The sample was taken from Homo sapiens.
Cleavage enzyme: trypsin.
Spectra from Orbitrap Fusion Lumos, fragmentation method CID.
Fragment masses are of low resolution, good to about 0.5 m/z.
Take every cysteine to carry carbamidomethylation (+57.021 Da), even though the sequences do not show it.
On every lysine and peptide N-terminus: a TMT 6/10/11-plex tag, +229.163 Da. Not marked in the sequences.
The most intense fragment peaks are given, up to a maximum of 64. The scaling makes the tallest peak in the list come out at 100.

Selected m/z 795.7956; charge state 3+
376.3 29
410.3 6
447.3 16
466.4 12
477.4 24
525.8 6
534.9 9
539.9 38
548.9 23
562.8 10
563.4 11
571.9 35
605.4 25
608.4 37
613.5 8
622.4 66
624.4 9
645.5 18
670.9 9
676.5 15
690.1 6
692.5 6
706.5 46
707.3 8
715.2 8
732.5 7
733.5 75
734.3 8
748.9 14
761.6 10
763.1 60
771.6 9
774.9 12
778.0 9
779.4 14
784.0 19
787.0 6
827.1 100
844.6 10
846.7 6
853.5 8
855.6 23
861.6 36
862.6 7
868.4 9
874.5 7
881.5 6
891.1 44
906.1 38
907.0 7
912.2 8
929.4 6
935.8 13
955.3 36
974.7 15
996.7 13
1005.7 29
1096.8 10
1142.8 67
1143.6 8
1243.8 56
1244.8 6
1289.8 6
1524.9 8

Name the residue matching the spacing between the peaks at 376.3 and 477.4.
Gap of 101.1 observed, consistent with residue mass 101.0 for threonine (T).

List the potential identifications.
PALLHSTFFPALQGAQTK (confidence 99%)

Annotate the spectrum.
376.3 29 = y1
410.3 6 = unassigned
447.3 16 = unassigned
466.4 12 = unassigned
477.4 24 = y2
525.8 6 = unassigned
534.9 9 = unassigned
539.9 38 = unassigned
548.9 23 = b8++
562.8 10 = unassigned
563.4 11 = unassigned
571.9 35 = y9++
605.4 25 = y3
608.4 37 = unassigned
613.5 8 = b9-H2O++
622.4 66 = b9++
624.4 9 = b4
645.5 18 = y10++
670.9 9 = b10++
676.5 15 = y4
690.1 6 = unassigned
692.5 6 = unassigned
706.5 46 = b11++
707.3 8 = unassigned
715.2 8 = unassigned
732.5 7 = unassigned
733.5 75 = y5
734.3 8 = unassigned
748.9 14 = unassigned
761.6 10 = b5
763.1 60 = b12++
771.6 9 = unassigned
774.9 12 = unassigned
778.0 9 = unassigned
779.4 14 = unassigned
784.0 19 = unassigned
787.0 6 = unassigned
827.1 100 = b13++
844.6 10 = y6-NH3
846.7 6 = b14-H2O++
853.5 8 = unassigned
855.6 23 = b14++
861.6 36 = y6
862.6 7 = y6 M+1
868.4 9 = unassigned
874.5 7 = unassigned
881.5 6 = y14++
891.1 44 = b15++
906.1 38 = unassigned
907.0 7 = unassigned
912.2 8 = unassigned
929.4 6 = unassigned
935.8 13 = unassigned
955.3 36 = b16++
974.7 15 = y7
996.7 13 = b17-H2O++
1005.7 29 = b17++
1096.8 10 = b8
1142.8 67 = y9
1143.6 8 = y9 M+1
1243.8 56 = b9
1244.8 6 = b9 M+1
1289.8 6 = y10
1524.9 8 = b12

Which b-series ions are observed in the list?
b4, b5, b8, b9, b10, b11, b12, b13, b14, b15, b16 and b17.

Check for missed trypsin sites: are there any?
Missed sites: 0.

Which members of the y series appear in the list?
y1, y2, y3, y4, y5, y6, y7, y9, y10 and y14.

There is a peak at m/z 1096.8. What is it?
The peak at m/z 1096.8 belongs to b8, i.e. the first 8 residues (PALLHSTF), charge 1+.